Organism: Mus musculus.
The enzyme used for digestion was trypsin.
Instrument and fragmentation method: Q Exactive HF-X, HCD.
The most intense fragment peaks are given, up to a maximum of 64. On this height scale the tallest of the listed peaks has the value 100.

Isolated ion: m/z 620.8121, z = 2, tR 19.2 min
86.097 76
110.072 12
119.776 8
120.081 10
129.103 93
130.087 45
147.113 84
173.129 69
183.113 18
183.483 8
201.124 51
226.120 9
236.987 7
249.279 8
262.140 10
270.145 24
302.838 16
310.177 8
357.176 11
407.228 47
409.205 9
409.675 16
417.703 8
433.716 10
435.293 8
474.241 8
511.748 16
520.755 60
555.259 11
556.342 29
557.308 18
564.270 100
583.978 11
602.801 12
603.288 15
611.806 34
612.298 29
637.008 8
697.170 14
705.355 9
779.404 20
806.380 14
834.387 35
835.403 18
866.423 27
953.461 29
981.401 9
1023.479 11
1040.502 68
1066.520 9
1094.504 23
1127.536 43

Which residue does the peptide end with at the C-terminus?
Residue: lysine (K).

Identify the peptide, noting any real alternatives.
LSSSSSREPYK (confidence 0.99)

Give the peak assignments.
- y1, 147.113
- y2, 310.177
- y3, 407.228
- y6, 779.404
- y7, 866.423
- y7^2, 433.716
- y8, 953.461
- y9, 1040.502
- y9^2, 520.755
- y10, 1127.536
- y10^2, 564.270
- b2, 201.124
- b7, 705.355
- b8, 834.387
- b8^2, 417.703
- b10, 1094.504
- y1-H2O, 129.103
- y1-NH3, 130.087
- y9-NH3, 1023.479
- y9-H2O^2, 511.748
- y10-H2O^2, 555.259
- b2-H2O, 183.113
- b3-H2O, 270.145
- b4-H2O, 357.176
- a2, 173.129
- a10, 1066.520
- parent-H2O^2, 611.806
- parent-NH3^2, 612.298
- imm L/I, 86.097

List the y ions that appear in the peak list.
y1, y2, y3, y6, y7, y8, y9 and y10.

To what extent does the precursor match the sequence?
m/z (calc) = 620.8120; error = +0.1 ppm.

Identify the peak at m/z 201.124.
mz=201.124; ion=b2; description=the first 2 residues (LS), charge 1+